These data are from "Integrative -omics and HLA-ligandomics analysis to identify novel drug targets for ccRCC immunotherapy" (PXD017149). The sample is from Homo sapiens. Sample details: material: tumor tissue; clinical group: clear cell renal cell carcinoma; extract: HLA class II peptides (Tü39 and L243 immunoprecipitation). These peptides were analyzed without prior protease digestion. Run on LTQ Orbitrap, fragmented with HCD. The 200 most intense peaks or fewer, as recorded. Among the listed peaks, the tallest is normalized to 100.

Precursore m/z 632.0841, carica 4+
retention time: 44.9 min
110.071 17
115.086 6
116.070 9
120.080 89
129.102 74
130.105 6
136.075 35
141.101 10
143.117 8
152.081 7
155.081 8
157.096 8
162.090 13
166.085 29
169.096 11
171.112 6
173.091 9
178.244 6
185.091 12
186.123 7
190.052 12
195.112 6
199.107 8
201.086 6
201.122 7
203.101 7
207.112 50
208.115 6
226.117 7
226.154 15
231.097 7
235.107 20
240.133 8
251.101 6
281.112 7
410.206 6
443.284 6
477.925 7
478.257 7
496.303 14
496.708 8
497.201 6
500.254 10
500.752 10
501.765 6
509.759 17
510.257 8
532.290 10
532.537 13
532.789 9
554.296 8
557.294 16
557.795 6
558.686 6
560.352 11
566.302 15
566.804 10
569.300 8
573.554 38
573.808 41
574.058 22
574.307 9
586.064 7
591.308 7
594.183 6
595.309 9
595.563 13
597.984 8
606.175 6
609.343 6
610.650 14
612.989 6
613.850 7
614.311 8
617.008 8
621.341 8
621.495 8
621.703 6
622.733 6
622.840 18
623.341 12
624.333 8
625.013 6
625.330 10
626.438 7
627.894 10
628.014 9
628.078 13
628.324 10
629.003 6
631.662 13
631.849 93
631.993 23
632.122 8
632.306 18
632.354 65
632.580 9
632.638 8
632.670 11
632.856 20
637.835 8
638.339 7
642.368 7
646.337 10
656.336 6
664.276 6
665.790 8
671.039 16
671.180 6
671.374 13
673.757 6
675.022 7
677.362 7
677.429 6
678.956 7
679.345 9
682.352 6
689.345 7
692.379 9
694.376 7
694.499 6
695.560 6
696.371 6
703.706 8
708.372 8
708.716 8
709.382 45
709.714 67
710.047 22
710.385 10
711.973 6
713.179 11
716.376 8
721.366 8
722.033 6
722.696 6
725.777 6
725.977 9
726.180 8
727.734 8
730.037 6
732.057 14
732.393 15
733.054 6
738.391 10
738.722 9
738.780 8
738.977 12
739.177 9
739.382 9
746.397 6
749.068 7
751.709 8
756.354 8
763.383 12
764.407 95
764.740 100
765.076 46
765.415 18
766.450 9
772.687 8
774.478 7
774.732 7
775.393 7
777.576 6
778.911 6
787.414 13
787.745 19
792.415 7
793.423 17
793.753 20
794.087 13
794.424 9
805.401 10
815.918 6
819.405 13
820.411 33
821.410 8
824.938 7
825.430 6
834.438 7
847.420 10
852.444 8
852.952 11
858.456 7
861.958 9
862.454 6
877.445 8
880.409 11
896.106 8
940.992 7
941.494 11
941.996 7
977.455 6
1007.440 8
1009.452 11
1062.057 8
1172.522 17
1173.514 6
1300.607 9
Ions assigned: [(166.085, "y1+"), (281.112, "y2+"), (880.409, "y8+"), (1009.452, "y9+"), (1172.522, "y10+"), (1300.607, "y11+"), (763.383, "y13++"), (820.411, "y14++"), (940.992, "y16++"), (1062.057, "y18++"), (708.372, "y18+++"), (732.057, "y19+++"), (764.407, "y20+++"), (573.554, "y20++++"), (793.423, "y21+++"), (235.107, "b2+"), (749.068, "b20+++"), (787.414, "b21+++"), (207.112, "a2+"), (120.080, "imm(F)"), (136.075, "imm(Y)"), (208.115, "a2+ 13C"), (573.808, "y20++++ 13C"), (574.058, "y20++++ 13C2"), (574.307, "y20++++ 13C3"), (732.393, "y19+++ 13C"), (764.740, "y20+++ 13C"), (765.076, "y20+++ 13C2"), (765.415, "y20+++ 13C3"), (787.745, "b21+++ 13C"), (793.753, "y21+++ 13C"), (794.087, "y21+++ 13C2"), (794.424, "y21+++ 13C3"), (941.494, "y16++ 13C"), (941.996, "y16++ 13C2")]
Leading candidate: FSPANKKLNPKKYEGGRELSDF
Posterior probability: 99%
Not ruled out: nothing close
Modified residues: none; Molecular formula: C114H177N31O34; Monoisotopic mass: 2524.3074 Da; Error: -0.1 ppm; Bond coverage: 13 of 21; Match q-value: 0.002; Protein: Protein disulfide-isomerase A3 (PDIA3, P30101); Protein positions: 455-476; Measured neutral mass: 2524.307 Da; Order not shown by the fragments: N5-K6, K7-L8, P10-K11, G15-S20